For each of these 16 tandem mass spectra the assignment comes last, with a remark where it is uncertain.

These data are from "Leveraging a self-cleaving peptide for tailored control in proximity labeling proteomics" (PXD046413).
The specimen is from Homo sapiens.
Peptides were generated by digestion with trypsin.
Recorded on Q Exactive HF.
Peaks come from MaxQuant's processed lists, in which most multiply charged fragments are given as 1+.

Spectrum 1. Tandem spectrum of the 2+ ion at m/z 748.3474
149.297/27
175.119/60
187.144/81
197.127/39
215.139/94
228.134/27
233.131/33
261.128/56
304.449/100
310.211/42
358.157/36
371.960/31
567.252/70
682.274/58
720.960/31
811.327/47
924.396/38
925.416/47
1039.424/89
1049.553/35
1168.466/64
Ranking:
1) LTLEDLEDSW(kyn)DR | 0.85
2) other | 0.15
Ions assigned:
175.119 → y1
187.144 → a2
197.127 → b2-H2O
215.139 → b2
310.211 → b3-H2O
358.157 → internal-LED
567.252 → y4
682.274 → y5
811.327 → y6
924.396 → y7
1039.424 → y8
1168.466 → y9

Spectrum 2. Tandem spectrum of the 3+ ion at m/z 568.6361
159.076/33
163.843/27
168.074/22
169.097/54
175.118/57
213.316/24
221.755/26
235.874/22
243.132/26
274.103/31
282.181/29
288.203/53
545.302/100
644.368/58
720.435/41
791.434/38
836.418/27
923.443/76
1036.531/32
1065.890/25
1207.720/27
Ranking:
1) SADLPAIISTW(kyn)QELR | 0.90
Ions assigned:
159.076 → b2
169.097 → internal-PA
175.118 → y1
243.132 → internal-EL
274.103 → b3
282.181 → internal-LPA
288.203 → y2
545.302 → y4
836.418 → y6
923.443 → y7
1036.531 → y8

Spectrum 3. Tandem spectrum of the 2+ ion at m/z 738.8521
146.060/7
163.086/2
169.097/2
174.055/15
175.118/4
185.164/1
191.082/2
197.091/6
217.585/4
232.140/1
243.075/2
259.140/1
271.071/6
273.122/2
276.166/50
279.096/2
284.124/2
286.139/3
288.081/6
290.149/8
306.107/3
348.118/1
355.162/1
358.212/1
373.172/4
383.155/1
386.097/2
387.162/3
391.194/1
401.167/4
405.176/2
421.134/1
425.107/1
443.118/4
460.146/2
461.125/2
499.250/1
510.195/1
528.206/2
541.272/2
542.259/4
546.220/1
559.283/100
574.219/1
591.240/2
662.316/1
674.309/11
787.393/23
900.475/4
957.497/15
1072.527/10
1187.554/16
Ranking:
1) VW(kyn)DDGIIDPADTR | 0.85
2) other | 0.15
Ions assigned:
169.097 → internal-PA
175.118 → y1
259.140 → y2-NH3
276.166 → y2
284.124 → internal-DPA
286.139 → internal-DGI
288.081 → internal-DDG
290.149 → b2
306.107 → internal-W(kyn)D
387.162 → b3-H2O
391.194 → y3
401.167 → internal-DDGI
405.176 → b3
421.134 → internal-W(kyn)DD
541.272 → y5-H2O
542.259 → y5-NH3
559.283 → y5
674.309 → y6
787.393 → y7
900.475 → y8
957.497 → y9
1072.527 → y10
1187.554 → y11

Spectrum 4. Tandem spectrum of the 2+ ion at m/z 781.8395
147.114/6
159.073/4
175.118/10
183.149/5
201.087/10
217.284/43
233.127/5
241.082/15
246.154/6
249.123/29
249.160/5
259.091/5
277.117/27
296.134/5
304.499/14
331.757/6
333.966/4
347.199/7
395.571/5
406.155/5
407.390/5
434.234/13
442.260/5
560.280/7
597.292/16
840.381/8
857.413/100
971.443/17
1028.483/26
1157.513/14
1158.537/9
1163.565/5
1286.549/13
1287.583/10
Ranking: unassigned

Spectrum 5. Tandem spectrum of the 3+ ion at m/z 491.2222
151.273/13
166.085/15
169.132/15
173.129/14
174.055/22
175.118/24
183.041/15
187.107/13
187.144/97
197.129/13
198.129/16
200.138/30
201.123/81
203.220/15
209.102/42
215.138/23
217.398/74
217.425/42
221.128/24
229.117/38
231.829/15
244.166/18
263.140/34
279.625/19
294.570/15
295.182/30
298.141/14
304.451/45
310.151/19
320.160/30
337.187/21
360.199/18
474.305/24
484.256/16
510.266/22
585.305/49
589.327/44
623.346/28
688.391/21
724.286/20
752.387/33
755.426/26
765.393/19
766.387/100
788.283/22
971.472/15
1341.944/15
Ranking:
1) AHTM(ox)TDDVTFW(kyn)K | 0.90
Ions assigned:
209.102 → b2
279.625 → b5²⁺
310.151 → b3
320.160 → y2-NH3
337.187 → y2
484.256 → y3
585.305 → y4
724.286 → b7-CH4SO
788.283 → b7

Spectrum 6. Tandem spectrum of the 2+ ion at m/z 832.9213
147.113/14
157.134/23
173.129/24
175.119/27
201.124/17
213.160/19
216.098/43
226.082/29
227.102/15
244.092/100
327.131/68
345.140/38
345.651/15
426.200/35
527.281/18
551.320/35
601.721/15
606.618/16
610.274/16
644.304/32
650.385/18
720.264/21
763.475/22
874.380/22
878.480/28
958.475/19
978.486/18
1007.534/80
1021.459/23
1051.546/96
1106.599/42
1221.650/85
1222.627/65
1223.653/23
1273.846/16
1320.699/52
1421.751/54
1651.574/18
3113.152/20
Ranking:
1) NETVDVEDIVTW(kyn)LK | 0.85
2) other | 0.15
Ions assigned:
147.113 → y1
173.129 → internal-TV-CO
201.124 → internal-TV
213.160 → internal-IV
216.098 → a2
226.082 → b2-H2O
244.092 → b2
327.131 → b3-H2O
345.140 → b3
426.200 → b4-H2O
551.320 → y4
650.385 → y5
763.475 → y6
1007.534 → y8
1106.599 → y9
1221.650 → y10
1320.699 → y11
1421.751 → y12

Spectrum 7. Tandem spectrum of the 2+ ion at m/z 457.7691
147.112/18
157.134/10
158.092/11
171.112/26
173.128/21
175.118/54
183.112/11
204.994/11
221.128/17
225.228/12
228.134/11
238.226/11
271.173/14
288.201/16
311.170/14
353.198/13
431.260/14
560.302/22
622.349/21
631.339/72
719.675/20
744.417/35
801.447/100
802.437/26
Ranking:
1) IGLAEE(me)IR | 0.85
2) other | 0.15
Ions assigned:
158.092 → y1-NH3
171.112 → b2
175.118 → y1
271.173 → y2-NH3
288.201 → y2
431.260 → y3
560.302 → y4
631.339 → y5
744.417 → y6
801.447 → y7

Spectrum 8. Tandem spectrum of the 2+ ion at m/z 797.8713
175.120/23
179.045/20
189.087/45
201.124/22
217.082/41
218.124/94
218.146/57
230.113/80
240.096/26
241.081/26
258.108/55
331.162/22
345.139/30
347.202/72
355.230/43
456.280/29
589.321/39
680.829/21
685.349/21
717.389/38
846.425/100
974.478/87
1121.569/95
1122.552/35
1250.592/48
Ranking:
1) SEQEFQEQLE(me)SAR | 0.60
2) SEQEFQEQLESAR(me) | 0.20
3) other | 0.20
Same sequence; the site is what is uncertain.
Ions assigned for the leading candidate:
175.120 → y1
189.087 → a2
217.082 → b2
230.113 → internal-EQ-CO
240.096 → internal-EQ-H2O
258.108 → internal-EQ
345.139 → b3
589.321 → y5
680.829 → y11-H2O²⁺
717.389 → y6
846.425 → y7
974.478 → y8
1121.569 → y9
1250.592 → y10

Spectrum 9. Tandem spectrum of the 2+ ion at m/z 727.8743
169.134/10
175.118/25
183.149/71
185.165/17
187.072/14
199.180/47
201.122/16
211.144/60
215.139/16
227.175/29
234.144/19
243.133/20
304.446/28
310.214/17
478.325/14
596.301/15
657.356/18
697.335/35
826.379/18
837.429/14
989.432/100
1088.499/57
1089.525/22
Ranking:
1) GVPLVYEAFNW(kyn)R | 0.35
2) other | 0.65
Ions assigned:
175.118 → y1
697.335 → y5
826.379 → y6
989.432 → y7
1088.499 → y8

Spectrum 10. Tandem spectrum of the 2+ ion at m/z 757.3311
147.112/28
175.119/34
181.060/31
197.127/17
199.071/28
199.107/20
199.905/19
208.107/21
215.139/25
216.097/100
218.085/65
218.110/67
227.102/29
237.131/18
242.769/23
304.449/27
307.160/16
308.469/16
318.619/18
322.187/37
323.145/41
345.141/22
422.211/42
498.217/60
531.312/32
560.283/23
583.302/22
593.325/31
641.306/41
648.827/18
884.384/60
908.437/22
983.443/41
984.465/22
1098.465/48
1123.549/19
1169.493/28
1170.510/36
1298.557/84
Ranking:
1) SQEADVQDW(kyn)EFR | 0.90
Ions assigned:
175.119 → y1
199.071 → b2-NH3
216.097 → b2
322.187 → y2
345.141 → b3
641.306 → y4
884.384 → y6
983.443 → y7
1098.465 → y8
1169.493 → y9
1298.557 → y10

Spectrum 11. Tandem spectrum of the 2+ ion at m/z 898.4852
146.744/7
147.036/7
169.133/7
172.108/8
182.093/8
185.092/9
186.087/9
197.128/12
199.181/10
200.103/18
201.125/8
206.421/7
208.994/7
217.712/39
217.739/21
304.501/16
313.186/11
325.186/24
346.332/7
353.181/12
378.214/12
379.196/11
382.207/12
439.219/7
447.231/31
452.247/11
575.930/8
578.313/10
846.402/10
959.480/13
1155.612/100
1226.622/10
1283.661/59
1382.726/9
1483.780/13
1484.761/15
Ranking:
1) QAITVGAPVIGLNDSGGAR | 0.90
Ions assigned:
169.133 → internal-PV-CO
172.108 → a2
182.093 → b2-H2O
186.087 → internal-GGA
197.128 → internal-PV
200.103 → b2
201.125 → internal-TV
313.186 → b3
325.186 → internal-VGAP
447.231 → y5
578.313 → y12²⁺
846.402 → y9
959.480 → y10
1155.612 → y12
1283.661 → y14
1382.726 → y15
1483.780 → y16

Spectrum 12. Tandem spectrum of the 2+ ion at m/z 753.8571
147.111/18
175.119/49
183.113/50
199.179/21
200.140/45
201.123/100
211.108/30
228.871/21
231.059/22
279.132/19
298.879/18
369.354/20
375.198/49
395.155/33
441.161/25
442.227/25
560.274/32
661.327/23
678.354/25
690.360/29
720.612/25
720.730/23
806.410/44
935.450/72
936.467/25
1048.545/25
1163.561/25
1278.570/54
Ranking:
1) EVDDLEQW(kyn)IAER | 0.90
Ions assigned:
175.119 → y1
201.123 → a2
211.108 → b2-H2O
231.059 → internal-DD
375.198 → y3
441.161 → b4-H2O
661.327 → y5-NH3
678.354 → y5
806.410 → y6
935.450 → y7
1048.545 → y8
1163.561 → y9

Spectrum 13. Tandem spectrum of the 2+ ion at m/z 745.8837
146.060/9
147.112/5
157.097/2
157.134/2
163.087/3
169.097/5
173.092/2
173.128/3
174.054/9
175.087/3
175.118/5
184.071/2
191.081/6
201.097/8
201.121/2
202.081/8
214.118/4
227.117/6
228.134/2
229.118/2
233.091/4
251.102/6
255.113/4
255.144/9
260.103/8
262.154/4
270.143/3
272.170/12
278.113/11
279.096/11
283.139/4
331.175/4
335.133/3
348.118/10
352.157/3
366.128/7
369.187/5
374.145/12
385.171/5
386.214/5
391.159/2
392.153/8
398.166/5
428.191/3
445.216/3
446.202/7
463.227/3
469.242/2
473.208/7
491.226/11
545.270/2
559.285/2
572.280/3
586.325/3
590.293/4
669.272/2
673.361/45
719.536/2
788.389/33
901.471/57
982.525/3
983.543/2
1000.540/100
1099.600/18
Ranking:
1) GGSW(kyn)VVIDSSINPR | 0.90
Ions assigned:
173.128 → internal-SI-CO
175.118 → y1
184.071 → b3-H2O
201.121 → internal-SI
202.081 → b3
228.134 → internal-IN
229.118 → internal-ID
255.144 → y2-NH3
260.103 → internal-SW(kyn)-H2O
272.170 → y2
278.113 → internal-SW(kyn)
335.133 → internal-GSW(kyn)
369.187 → y3-NH3
374.145 → b4-H2O
386.214 → y3
392.153 → b4
463.227 → a5
473.208 → b5-H2O
491.226 → b5
572.280 → b6-H2O
586.325 → y5
590.293 → b6
673.361 → y6
788.389 → y7
901.471 → y8
982.525 → y9-H2O
1000.540 → y9
1099.600 → y10

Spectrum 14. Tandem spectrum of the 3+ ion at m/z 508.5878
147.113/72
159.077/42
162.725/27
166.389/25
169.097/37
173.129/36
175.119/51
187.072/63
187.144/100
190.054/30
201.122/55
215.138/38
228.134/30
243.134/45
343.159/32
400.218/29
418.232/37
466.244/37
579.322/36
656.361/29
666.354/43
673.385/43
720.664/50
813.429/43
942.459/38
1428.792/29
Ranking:
1) GEAGVPAEFSIW(kyn)TR | 0.85
2) other | 0.15
Ions assigned:
159.077 → a2
175.119 → y1
187.072 → b2
228.134 → internal-AGV
466.244 → y3
579.322 → y4
666.354 → y5
813.429 → y6
942.459 → y7

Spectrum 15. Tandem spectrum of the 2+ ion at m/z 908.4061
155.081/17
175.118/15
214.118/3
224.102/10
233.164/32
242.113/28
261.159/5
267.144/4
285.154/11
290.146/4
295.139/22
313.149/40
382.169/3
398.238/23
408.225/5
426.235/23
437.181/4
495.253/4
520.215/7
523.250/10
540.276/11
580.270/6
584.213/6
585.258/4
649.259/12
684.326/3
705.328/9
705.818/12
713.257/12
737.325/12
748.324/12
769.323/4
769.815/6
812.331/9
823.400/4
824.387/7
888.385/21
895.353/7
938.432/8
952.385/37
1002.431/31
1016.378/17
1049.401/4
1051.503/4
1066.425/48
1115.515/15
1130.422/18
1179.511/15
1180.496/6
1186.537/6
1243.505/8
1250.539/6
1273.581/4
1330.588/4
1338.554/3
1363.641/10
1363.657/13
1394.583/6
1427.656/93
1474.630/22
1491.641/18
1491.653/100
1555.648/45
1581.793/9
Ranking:
1) FIPGSALNGM(ox)VEMM(diox)DR | 0.45
2) FIPGSALNGM(ox)VEM(diox)MDR | 0.45
Same sequence; the site is what is uncertain.
Ions assigned for the leading candidate:
175.118 → y1
224.102 → internal-PGS-H2O
233.164 → a2
242.113 → internal-PGS
261.159 → b2
285.154 → internal-LNG
290.146 → y2
313.149 → internal-PGSA
426.235 → internal-PGSAL
540.276 → internal-PGSALN
584.213 → y4
649.259 → y11-NH3²⁺
713.257 → y5
769.323 → y14-H2O²⁺
769.815 → y14-NH3²⁺
812.331 → y6
952.385 → y8-CH4SO
1016.378 → y8
1066.425 → y9-CH4SO
1130.422 → y9
1179.511 → y10-CH4SO
1243.505 → y10
1250.539 → y11-CH4SO
1363.641 → b13
1491.653 → y14-CH4SO
1555.648 → y14

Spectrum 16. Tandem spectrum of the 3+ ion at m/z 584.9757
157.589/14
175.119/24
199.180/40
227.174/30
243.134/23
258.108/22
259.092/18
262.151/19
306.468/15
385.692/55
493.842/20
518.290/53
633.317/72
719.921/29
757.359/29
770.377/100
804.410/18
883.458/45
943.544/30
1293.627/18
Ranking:
1) KQELEEILHDLE(me)SR | 0.85
2) other | 0.15
Ions assigned:
175.119 → y1
199.180 → internal-IL-CO
227.174 → internal-IL
243.134 → internal-EL
258.108 → internal-QE
259.092 → internal-EE
262.151 → y2
385.692 → y6²⁺
518.290 → y4
633.317 → y5
757.359 → b6
770.377 → y6
883.458 → y7